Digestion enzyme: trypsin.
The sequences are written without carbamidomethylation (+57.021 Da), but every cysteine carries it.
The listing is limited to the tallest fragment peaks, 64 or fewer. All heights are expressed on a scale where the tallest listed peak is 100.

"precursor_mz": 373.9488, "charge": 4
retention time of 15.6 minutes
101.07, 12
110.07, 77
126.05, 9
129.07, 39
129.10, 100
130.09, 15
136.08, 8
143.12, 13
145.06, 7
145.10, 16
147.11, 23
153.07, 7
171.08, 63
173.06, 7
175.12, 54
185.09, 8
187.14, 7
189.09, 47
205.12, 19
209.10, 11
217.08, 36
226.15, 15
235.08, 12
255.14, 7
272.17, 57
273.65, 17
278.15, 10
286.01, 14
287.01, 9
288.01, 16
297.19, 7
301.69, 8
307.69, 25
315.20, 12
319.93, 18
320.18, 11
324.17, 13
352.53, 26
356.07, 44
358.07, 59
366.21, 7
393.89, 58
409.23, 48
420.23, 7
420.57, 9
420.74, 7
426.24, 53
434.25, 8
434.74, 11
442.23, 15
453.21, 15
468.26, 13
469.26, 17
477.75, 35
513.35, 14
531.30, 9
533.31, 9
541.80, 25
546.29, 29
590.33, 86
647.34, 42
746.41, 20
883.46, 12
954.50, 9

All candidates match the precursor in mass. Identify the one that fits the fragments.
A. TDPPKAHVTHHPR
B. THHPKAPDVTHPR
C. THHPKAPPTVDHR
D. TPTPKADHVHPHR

Option A. In terms of matched b and y ions, the counts are 18 for A, 4 for B, 1 for C and 5 for D.

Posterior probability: 0.95
Lower-ranked matches: SEPPKAHVTHHPR - 0.05
What each peak is for the first candidate:
110.07,immonium H
175.12,y1
189.09,a2
205.12,y3++
209.10,AH internal
217.08,b2
226.15,PK internal
255.14,y2-NH3
272.17,y2
273.65,y4++
297.19,PKA internal
319.93,y11++++
320.18,y11++++ 13C
324.17,y5++
393.89,y10+++
409.23,y3
426.24,y11+++
434.25,PKAH internal
442.23,y7++
477.75,y8++
531.30,PPKAH internal
541.80,y9++
546.29,y4
590.33,y10++
647.34,y5
746.41,y6
883.46,y7
954.50,y8